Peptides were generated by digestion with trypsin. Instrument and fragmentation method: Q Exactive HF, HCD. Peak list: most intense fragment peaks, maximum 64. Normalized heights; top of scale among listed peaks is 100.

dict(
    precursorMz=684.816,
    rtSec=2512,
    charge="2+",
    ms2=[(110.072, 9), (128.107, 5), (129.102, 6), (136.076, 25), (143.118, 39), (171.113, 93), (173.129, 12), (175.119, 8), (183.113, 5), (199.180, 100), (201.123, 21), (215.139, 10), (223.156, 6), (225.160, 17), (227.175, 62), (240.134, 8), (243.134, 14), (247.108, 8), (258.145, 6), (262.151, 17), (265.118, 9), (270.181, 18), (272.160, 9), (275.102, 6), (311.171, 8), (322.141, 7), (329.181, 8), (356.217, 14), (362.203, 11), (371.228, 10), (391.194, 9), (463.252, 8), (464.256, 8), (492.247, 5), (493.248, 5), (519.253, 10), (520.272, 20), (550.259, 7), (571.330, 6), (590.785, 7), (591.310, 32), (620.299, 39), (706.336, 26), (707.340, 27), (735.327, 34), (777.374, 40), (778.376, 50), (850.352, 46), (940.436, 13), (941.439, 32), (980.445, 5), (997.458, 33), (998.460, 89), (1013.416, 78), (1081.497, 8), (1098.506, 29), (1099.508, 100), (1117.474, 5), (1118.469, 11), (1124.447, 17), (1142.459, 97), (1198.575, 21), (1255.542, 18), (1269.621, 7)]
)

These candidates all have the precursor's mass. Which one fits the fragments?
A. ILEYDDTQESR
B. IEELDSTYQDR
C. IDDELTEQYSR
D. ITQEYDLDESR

Option A.

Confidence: 99%
Peak labels: 136.076 [imm Y] | 175.119 [y1] | 199.180 [a2] | 227.175 [b2] | 262.151 [y2] | 356.217 [b3] | 391.194 [y3] | 519.253 [y4] | 620.299 [y5] | 735.327 [y6] | 850.352 [y7] | 1013.416 [y8] | 1124.447 [y9-18] | 1142.459 [y9] | 1255.542 [y10]